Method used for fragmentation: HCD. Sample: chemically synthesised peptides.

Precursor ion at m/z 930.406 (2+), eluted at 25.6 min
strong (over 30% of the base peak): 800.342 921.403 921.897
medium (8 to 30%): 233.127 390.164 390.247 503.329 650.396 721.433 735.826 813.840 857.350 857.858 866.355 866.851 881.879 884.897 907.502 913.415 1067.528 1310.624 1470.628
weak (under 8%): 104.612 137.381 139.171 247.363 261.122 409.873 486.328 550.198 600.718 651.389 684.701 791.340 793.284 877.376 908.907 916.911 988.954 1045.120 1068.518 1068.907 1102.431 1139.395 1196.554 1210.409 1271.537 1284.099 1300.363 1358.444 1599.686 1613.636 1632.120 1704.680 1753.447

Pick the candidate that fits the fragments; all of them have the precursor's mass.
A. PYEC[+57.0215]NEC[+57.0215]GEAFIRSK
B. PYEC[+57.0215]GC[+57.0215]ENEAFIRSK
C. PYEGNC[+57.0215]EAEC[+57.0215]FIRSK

Option A, PYEC[+57.0215]NEC[+57.0215]GEAFIRSK.

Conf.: 99%
Identified fragments: y_3 = 390.247, y_4 = 503.329, y_5 = 650.396, y_6 = 721.433, y_8 = 907.502, y_9 = 1067.528, y_10 = 1196.554, y_11 = 1310.624, y_12 = 1470.628, y_12++ = 735.826, y_13 = 1599.686, y_13++ = 800.342, y_14++ = 881.879, b_2 = 261.122, b_3 = 390.164, b_4 = 550.198, b_6 = 793.284, b_9 = 1139.395, b_10 = 1210.409, b_13++ = 813.840, b_14++ = 857.350, y_13-H2O++ = 791.340, a_2 = 233.127, parent-H2O++ = 921.403, parent-NH3++ = 921.897, b_14++ isotope = 857.858